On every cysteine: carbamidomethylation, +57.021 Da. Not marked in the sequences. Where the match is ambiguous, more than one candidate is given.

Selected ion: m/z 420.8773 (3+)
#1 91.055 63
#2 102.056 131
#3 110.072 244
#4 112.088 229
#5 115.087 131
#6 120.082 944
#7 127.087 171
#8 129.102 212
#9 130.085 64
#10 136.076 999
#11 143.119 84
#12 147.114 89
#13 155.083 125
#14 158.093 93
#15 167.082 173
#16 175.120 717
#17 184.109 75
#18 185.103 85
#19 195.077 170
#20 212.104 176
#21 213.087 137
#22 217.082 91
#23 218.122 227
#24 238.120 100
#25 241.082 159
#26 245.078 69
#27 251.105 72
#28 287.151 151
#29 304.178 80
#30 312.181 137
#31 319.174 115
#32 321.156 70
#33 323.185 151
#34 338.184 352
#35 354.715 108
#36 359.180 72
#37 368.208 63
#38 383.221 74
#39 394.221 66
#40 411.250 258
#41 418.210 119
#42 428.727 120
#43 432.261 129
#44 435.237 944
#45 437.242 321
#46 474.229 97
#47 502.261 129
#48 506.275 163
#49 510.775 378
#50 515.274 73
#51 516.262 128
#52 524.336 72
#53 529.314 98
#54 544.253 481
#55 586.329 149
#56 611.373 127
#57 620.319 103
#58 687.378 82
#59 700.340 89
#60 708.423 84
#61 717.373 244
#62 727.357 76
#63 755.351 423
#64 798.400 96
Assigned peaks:
| m/z | ion |
|---|---|
| 136.076 | immonium Y |
| 120.082 | immonium F |
| 435.237 | y3 |
| 175.120 | y1 |
| 544.253 | b4 |
| 755.351 | b6 |
| 510.775 | y8++ |
| 338.184 | y2 |
| 437.242 | y7++ |
| 717.373 | y6 |
| 112.088 | immonium R-NH3 |
| 218.122 | y3++ |
| 212.104 | PN internal |
| 506.275 | y4 |
| 241.082 | b2 |
| 213.087 | a2 |
| 102.056 | a1 |
| 502.261 | y8-NH3++ |
| 516.262 | a4 |
| 428.727 | y7-NH3++ |
| 418.210 | y3-NH3 |
| 620.319 | y5 |
| 158.093 | y1-NH3 |
| 700.340 | y6-NH3 |
| 304.178 | FR internal |
| 727.357 | a6 |
| 184.109 | PN-CO internal |
| 515.274 | FRPN internal |
| 321.156 | b5++ |
| 368.208 | RPN internal |
Sequence: EE[Dehydrated]FRPNAPYR (45%); else E[Dehydrated]EFRPNAPYR (45%)
Protein match: 4-aminobutyrate aminotransferase, mitochondrial (ABAT, P80404); Residues: 368-377; Taxon: Homo sapiens; Measured neutral mass: 1259.610 Da

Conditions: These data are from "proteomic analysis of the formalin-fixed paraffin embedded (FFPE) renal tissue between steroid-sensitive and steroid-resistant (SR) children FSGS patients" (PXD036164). Organism: Homo sapiens. Recorded for this sample: material: kidney biopsy, formalin-fixed paraffin-embedded; clinical group: focal segmental glomerulosclerosis (children). The enzyme used for digestion was trypsin. Acquisition: HCD on Q Exactive HF.